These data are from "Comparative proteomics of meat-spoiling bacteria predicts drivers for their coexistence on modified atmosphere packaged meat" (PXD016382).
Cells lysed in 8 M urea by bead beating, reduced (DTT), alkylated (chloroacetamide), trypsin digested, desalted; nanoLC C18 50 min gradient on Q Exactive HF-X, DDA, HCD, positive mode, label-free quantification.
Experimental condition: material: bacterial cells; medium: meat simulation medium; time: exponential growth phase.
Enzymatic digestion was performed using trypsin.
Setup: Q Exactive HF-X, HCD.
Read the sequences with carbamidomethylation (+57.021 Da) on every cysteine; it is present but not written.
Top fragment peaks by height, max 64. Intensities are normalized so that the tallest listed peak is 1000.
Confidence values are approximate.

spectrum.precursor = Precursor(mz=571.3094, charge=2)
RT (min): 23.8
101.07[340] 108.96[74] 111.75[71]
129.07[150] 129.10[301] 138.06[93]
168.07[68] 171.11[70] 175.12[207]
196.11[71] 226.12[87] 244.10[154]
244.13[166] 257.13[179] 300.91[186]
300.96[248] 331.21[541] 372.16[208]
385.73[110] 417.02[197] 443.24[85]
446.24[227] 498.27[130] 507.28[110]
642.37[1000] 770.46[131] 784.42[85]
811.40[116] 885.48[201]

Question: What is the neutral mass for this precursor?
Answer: Neutral mass = 2 × (m/z − 1.00728) = 1140.604 Da.

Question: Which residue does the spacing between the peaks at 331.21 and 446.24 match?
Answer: The separation is 115.03, consistent with asparagine (N) with deamidation at residue mass 115.03.

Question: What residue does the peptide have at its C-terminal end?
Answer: Arginine, written R.

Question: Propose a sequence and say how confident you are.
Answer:
* GAQDKPVN[Deamidated]GVR: almost certain

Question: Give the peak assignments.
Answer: 101.07 a2; 129.07 b2; 175.12 y1; 244.10 int(QD); 244.13 int(DK); 257.13 b3; 331.21 y3; 372.16 b4; 385.73 y7^2; 446.24 y4; 498.27 y9-H2O^2; 507.28 y9^2; 642.37 y6; 770.46 y7; 811.40 b8; 885.48 y8

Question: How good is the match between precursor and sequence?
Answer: Expected m/z 571.3016; deviation +13.6 ppm.